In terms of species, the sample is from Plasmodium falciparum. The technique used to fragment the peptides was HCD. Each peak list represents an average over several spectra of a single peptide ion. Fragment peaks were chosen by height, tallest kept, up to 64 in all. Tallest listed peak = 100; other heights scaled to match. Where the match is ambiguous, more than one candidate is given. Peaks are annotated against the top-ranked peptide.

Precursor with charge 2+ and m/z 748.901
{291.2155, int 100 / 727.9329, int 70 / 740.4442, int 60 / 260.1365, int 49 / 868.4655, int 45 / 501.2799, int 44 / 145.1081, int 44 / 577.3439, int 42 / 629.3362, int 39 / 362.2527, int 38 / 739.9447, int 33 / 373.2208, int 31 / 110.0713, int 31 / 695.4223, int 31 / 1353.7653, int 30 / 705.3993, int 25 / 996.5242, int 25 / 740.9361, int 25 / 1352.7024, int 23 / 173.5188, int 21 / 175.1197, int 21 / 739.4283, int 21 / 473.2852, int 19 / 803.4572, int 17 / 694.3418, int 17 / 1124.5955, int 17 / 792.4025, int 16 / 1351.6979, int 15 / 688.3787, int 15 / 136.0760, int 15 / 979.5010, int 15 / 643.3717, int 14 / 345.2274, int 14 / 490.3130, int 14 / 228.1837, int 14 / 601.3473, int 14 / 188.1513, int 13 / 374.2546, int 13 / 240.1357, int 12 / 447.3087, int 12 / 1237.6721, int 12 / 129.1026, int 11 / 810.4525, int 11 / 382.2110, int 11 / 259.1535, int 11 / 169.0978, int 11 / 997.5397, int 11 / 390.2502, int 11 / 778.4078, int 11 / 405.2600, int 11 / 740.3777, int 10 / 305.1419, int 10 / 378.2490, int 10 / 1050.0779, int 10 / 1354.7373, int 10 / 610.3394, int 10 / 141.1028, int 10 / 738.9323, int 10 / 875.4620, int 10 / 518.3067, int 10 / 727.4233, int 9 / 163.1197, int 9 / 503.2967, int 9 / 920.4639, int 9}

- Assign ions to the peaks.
  * 291.22 = y1
* 362.25 = y2
* 490.31 = y3
* 577.34 = y4
* 705.40 = y5
* 868.47 = y6
* 996.52 = y7
* 1237.67 = y9
* 260.14 = b1
* 373.22 = b2
* 501.28 = b3
* 629.34 = b4
* 792.40 = b5
* 920.46 = b6
* 688.38 = y5-NH3
* 979.50 = y7-NH3
* 345.23 = a2
* 473.29 = a3
* 601.35 = a4
* 136.08 = Imm-Y
* 145.11 = tag ion
* 997.54 = y7 isotope

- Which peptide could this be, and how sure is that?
  [iTRAQ4plex]-DLQQYQSQAK[iTRAQ4plex] - firm